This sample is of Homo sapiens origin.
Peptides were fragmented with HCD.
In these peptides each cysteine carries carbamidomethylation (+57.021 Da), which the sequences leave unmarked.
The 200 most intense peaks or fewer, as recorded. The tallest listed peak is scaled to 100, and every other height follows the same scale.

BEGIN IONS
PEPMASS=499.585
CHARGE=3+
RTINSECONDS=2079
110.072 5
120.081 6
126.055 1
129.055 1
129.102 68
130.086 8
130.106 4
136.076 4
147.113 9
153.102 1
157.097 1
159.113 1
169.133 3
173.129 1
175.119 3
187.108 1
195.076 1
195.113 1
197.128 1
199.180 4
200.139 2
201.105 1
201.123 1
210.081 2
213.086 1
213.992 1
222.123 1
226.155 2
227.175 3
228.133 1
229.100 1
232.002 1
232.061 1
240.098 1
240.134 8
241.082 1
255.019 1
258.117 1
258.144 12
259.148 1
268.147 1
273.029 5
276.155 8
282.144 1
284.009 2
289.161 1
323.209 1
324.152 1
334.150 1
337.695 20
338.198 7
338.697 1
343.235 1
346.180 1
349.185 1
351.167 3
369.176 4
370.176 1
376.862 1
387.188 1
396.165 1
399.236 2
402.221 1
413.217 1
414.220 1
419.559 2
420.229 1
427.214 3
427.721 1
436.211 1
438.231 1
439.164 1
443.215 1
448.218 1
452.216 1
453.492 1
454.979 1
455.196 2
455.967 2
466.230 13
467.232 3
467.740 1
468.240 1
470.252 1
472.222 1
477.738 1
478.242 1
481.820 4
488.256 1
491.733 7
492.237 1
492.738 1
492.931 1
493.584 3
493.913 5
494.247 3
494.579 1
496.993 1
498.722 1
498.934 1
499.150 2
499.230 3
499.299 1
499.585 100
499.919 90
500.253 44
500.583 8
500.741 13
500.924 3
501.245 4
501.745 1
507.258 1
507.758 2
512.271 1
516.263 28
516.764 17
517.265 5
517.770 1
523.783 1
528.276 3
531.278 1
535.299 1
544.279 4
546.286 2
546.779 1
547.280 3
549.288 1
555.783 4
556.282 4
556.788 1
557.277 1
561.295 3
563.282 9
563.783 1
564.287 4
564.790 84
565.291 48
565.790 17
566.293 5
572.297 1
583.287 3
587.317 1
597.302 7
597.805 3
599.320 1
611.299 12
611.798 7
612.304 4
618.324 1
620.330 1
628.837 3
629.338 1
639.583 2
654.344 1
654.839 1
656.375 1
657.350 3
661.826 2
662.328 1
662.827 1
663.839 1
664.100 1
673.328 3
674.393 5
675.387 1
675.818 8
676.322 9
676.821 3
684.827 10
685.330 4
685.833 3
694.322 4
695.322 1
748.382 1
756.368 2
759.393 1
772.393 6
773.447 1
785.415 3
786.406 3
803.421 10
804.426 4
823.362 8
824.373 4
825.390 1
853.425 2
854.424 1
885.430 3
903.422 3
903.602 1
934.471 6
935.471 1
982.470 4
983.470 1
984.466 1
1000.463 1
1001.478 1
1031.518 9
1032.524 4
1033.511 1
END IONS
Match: [Gln->pyro-Glu]-QEKPPMEIREEK
Est. probability: 99%
Modified residues: cyclisation to pyroglutamate on the N-terminus
Calculated monoisotopic mass: 1495.7341 Da
Matched intensity: 77%
Bonds covered: 10 of 11
From protein: Vasculin-like protein 1 (GPBP1L1, Q9HC44)
Residues: 133-144
Observed mass: 1495.733 Da
Ion assignments: 129.102 y1-18; 130.086 y1-17; 130.106 y1-18 iso1; 147.113 y1; 195.113 int(PP); 201.105 int(PM-28); 213.086 a2; 226.155 int(KP); 229.100 int(PM); 241.082 b2; 258.144 y2-18; 259.148 y2-18 iso1; 276.155 y2; 282.144 b5^2; 323.209 int(KPP); 337.695 y5^2; 338.198 y5^2 iso1; 338.697 y5^2 iso2; 351.167 b3-18; 369.176 b3; 376.862 y9^3; 387.188 y3-18; 399.236 int(EIR); 402.221 y6^2; 419.559 y10^3; 438.231 a4; 448.218 b4-18; 455.196 int(PPME); 466.230 b4; 467.232 b4 iso1; 467.740 y7^2; 468.240 y7^2 iso1; 493.584 prec-18^3; 493.913 prec-17^3; 494.247 prec-17^3 iso1; 494.579 prec-17^3 iso2; 499.585 prec^3; 499.919 prec^3 iso1; 500.253 prec^3 iso2; 500.583 prec^3 iso3; 507.258 y8-18^2; 516.263 y8^2; 516.764 y8^2 iso1; 517.265 y8^2 iso2; 517.770 y8^2 iso3; 528.276 int(EIRE); 546.779 b9^2; 555.783 y9-18^2; 556.282 y9-18^2 iso1; 556.788 y9-18^2 iso2; 561.295 y4; 563.282 b5; 564.287 b5 iso1; 564.790 y9^2; 565.291 y9^2 iso1; 565.790 y9^2 iso2; 566.293 y9^2 iso3; 611.299 b10^2; 611.798 b10^2 iso1; 612.304 b10^2 iso2; 628.837 y10^2; 629.338 y10^2 iso1; 656.375 y5-18; 657.350 y5-17; 675.818 b11^2; 676.322 b11^2 iso1; 676.821 b11^2 iso2; 694.322 b6; 695.322 b6 iso1; 756.368 int(PMEIRE); 785.415 y6-18; 786.406 y6-17; 803.421 y6; 804.426 y6 iso1; 823.362 b7; 934.471 y7; 935.471 y7 iso1; 1031.518 y8; 1032.524 y8 iso1